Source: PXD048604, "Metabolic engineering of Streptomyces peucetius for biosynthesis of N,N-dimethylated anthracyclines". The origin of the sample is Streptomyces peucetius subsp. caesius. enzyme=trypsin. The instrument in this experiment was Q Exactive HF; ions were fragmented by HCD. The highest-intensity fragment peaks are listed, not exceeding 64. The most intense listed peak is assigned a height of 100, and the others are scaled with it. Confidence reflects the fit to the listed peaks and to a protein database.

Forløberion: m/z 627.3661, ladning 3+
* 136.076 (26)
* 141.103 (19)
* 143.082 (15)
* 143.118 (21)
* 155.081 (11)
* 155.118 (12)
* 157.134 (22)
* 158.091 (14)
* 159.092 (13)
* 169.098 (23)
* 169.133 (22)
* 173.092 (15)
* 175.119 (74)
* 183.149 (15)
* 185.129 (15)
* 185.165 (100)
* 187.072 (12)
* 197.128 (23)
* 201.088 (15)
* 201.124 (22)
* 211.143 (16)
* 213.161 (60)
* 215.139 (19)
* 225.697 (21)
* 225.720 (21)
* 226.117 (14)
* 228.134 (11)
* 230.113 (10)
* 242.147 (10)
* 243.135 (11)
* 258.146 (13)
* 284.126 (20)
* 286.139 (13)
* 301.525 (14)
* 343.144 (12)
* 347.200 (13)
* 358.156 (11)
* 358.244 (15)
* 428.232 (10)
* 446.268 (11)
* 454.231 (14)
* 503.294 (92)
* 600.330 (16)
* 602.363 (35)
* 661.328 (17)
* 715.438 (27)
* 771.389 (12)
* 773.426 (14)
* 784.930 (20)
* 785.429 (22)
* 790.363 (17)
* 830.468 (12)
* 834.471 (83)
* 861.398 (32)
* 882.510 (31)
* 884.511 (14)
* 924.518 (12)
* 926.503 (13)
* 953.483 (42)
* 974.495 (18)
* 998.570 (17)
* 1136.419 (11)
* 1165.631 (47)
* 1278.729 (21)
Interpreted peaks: 175.119 = y1 +R | 347.200 = y3 +AT | 446.268 = y4 +V | 503.294 = y5 +G | 602.363 = y6 +V | 715.438 = y7 +L | 830.468 = y8 +D | 998.570 = y10 +PA | 784.930 = y15^2+ | 834.471 = y16^2+ +V | 213.161 = b2 +LV | 882.510 = b8 | 1165.631 = b11 +PAD | 1278.729 = b12 +L | 158.091 = y1-NH3 | 185.165 = a2 | 141.103 = int PA-CO | 155.081 = int AT-H2O | 169.098 = int PA | 169.133 = int PV-CO | 173.092 = int AT | 187.072 = int AD | 197.128 = int PV | 228.134 = int GVA | 284.126 = int PAD | 785.429 = y15^2+ isotope
Proposed sequence: LVVSMRPVPADLVGVATR, near certain, 99%
Modified residues: none; Molecular formula: C83H146N24O23S; Calculated monoisotopic mass: 1879.0713 Da; Mass error: +2.7 ppm; Share of listed intensity explained: 58%; Neutral mass: 1879.076 Da; Residues whose order the peaks leave open: L1-V2, S4-V8, P9-A10, A16-T17